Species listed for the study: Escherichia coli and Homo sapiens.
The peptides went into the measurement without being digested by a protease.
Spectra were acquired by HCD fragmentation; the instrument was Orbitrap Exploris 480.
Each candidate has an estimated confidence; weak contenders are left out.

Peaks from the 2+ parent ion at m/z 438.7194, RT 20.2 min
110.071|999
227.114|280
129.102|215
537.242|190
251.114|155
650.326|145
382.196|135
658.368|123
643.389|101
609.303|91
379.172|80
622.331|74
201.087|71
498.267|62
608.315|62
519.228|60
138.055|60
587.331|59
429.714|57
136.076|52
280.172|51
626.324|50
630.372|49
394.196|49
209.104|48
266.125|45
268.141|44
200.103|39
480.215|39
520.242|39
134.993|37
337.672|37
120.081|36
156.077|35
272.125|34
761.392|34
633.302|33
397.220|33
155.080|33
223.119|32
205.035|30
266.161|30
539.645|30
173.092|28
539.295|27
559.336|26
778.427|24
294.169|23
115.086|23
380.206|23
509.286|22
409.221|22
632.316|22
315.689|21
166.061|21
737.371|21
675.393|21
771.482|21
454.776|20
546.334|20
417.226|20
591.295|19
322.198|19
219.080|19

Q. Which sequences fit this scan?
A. (ac)-AHQTGIHA, probability 99%

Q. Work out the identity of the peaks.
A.
* 227.114 = y2
* 397.220 = y4
* 498.267 = y5
* 626.324 = y6
* 382.196 = y7²⁺
* 251.114 = b2
* 379.172 = b3
* 537.242 = b5
* 650.326 = b6
* 394.196 = b7²⁺
* 209.104 = y2-H2O
* 608.315 = y6-H2O
* 609.303 = y6-NH3
* 519.228 = b5-H2O
* 632.316 = b6-H2O
* 633.302 = b6-NH3
* 223.119 = a2
* 622.331 = a6
* 429.714 = parent-H2O²⁺
* 266.125 = HQ internal
* 409.221 = TGIH internal
* 110.071 = imm(H)

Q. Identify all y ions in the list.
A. y2, y4, y5, y6 and y7.

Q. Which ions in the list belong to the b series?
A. b2, b3, b5, b6 and b7.